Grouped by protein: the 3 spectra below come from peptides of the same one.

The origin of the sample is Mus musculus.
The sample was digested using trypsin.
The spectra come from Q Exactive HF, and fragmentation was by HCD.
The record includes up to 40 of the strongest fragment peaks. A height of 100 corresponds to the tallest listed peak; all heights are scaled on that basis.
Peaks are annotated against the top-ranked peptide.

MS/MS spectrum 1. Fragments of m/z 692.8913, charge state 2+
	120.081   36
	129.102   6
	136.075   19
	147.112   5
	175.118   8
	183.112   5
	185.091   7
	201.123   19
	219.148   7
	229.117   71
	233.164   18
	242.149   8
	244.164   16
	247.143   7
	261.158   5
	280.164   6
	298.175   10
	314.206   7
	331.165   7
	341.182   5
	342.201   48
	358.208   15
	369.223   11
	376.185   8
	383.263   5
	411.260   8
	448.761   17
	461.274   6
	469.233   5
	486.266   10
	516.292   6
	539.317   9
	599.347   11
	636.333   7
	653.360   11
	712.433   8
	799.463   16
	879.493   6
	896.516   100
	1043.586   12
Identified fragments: 120.081 -> immonium F, 129.102 -> y1-H2O, 147.112 -> y1, 185.091 -> internal-PS, 201.123 -> a2, 229.117 -> b2, 233.164 -> internal-LF-CO, 242.149 -> internal-LQ, 244.164 -> y2, 261.158 -> internal-LF, 280.164 -> internal-PSL-H2O, 298.175 -> internal-PSL, 314.206 -> a3, 341.182 -> y3-NH3, 342.201 -> b3, 358.208 -> y3, 376.185 -> internal-DLF, 411.260 -> internal-PSLL, 448.761 -> y8++, 469.233 -> y4-NH3, 486.266 -> y4, 539.317 -> internal-PSLLQ, 599.347 -> y5, 653.360 -> internal-PSLLQN, 712.433 -> y6, 799.463 -> y7, 879.493 -> y8-NH3, 896.516 -> y8, 1043.586 -> y9
Top hit: IDLFPSLLQNPK
Conf.: 99%

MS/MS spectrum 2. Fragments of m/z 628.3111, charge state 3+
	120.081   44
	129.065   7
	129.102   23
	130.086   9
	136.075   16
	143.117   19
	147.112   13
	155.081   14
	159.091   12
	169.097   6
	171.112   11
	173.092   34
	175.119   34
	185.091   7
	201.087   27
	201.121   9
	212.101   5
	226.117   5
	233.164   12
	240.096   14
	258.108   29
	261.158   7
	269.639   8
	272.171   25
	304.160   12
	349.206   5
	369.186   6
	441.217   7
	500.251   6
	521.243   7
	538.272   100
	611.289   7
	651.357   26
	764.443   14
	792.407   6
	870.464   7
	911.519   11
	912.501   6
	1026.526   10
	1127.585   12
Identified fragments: 120.081 -> immonium F, 143.117 -> internal-GL-CO, 171.112 -> internal-GL, 173.092 -> a2, 175.119 -> y1, 201.087 -> b2, 233.164 -> internal-FL-CO, 240.096 -> b3-H2O, 258.108 -> b3, 261.158 -> internal-FL, 269.639 -> y4++, 304.160 -> y2, 441.217 -> y3, 521.243 -> y4-NH3, 538.272 -> y4, 651.357 -> y5, 764.443 -> y6, 1026.526 -> y8, 1127.585 -> y9
Top hit: AEGLEQQTDFLLPHER
Conf.: 99%

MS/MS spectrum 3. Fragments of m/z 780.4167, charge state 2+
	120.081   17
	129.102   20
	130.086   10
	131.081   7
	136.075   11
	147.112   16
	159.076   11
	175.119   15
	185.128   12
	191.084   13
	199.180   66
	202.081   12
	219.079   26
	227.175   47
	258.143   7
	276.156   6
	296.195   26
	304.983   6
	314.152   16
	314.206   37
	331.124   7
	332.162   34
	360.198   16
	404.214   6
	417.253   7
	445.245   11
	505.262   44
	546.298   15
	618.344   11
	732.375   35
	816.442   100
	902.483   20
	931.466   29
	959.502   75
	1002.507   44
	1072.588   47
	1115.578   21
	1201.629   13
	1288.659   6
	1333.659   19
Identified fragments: 129.102 -> y1-H2O, 130.086 -> y1-NH3, 147.112 -> y1, 185.128 -> internal-LA, 191.084 -> internal-SM-CO, 199.180 -> a2, 219.079 -> internal-SM, 227.175 -> b2, 258.143 -> y2-H2O, 276.156 -> y2, 296.195 -> b3-H2O, 314.152 -> internal-LSM-H2O, 314.206 -> b3, 332.162 -> internal-LSM, 404.214 -> y3, 417.253 -> a4, 445.245 -> b4, 505.262 -> y4, 618.344 -> y5, 816.442 -> y7, 931.466 -> y8, 1002.507 -> y9, 1115.578 -> y10, 1333.659 -> y12
Top hit: ILSMLADPTITQEK
Conf.: 99%
Probable co-eluting peptide: SANSELGGIWSVGQR, 2+, precursor 780.89. Ions: 159.076 -> b2, 175.119 -> y1, 360.198 -> y3, 546.298 -> y5, 732.375 -> y6, 902.483 -> y8, 959.502 -> y9, 1072.588 -> y10, 1201.629 -> y11, 1288.659 -> y12

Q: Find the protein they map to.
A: Zinc finger protein 318 (Znf318, Q99PP2).